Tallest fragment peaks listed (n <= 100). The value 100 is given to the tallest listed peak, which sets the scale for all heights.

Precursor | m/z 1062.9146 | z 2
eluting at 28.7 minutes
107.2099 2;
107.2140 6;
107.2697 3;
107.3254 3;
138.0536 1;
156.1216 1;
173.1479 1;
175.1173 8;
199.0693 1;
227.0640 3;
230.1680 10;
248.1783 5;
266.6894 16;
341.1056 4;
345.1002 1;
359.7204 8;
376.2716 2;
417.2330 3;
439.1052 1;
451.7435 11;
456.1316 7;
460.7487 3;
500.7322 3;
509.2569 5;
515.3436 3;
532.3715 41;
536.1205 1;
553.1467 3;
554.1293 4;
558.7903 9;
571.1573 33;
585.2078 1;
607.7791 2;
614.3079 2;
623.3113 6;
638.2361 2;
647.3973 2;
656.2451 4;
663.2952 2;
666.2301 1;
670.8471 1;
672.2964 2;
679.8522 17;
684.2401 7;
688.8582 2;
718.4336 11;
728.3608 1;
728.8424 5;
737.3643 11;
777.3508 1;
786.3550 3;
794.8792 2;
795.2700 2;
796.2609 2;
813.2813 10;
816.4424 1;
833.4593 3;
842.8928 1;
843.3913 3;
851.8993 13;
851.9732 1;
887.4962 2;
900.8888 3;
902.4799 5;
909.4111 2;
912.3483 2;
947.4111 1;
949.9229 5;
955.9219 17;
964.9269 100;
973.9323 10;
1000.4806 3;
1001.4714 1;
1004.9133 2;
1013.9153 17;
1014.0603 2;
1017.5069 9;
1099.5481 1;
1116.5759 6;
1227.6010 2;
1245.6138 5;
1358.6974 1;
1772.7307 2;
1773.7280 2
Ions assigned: 175.12: y1+ | 532.37: y2+ | 647.40: y3+ | 718.43: y4+ | 833.46: y5+ | 607.78: y8++ | 672.30: y9++ | 728.84: y10++ | 786.36: y11++ | 900.89: y13++ | 515.34: y2-NH3+ | 902.48: y6-H3PO4+ | 1017.51: y7-H3PO4+ | 509.26: y7-H3PO4++ | 1116.58: y8-H3PO4+ | 558.79: y8-H3PO4++ | 1245.61: y9-H3PO4+ | 623.31: y9-H3PO4++ | 663.30: y9-H2O++ | 1358.70: y10-H3PO4+ | 679.85: y10-H3PO4++ | 737.36: y11-H3PO4++ | 777.35: y11-H2O++ | 794.88: y12-H3PO4++ | 851.90: y13-H3PO4++ | 909.41: y14-H3PO4++ | 227.06: b2-H3PO4+ | 341.11: b3-H3PO4+ | 456.13: b4-H3PO4+ | 571.16: b5-H3PO4+ | 684.24: b6-H3PO4+ | 813.28: b7-H3PO4+ | 912.35: b8-H3PO4+ | 1013.92: parent-H3PO4++ | 345.10: internal DND | 230.17: intact tag
Candidate: (+42.01)-S(+79.97)DNDDIEVDS(+79.97)DADK(+229.16)R
Reliability: 99%
Modified residues: acetylation on the N-terminus, phosphorylation on S1, phosphorylation on S10 and a TMT 6/10/11-plex tag on K14 | Theoretical neutral mass: 2123.8136 Da | Mass error: +0.5 ppm | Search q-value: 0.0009 | Protein match: Isoform Short of Protein max (max, P52161-2) | Taxon: Danio rerio | Neutral mass: 2123.815 Da | Order taken from the database: S1-D2, N3-D4, V8-S10

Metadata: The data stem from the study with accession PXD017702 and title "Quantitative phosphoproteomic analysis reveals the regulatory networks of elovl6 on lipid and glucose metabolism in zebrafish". The sample was sourced from Danio rerio. Sample conditions: material: liver; extract: IMAC phosphopeptide enrichment; tmt mix: wild type and elovl6 knockout livers. Proteins were digested with trypsin. Setup: Q Exactive Plus, HCD.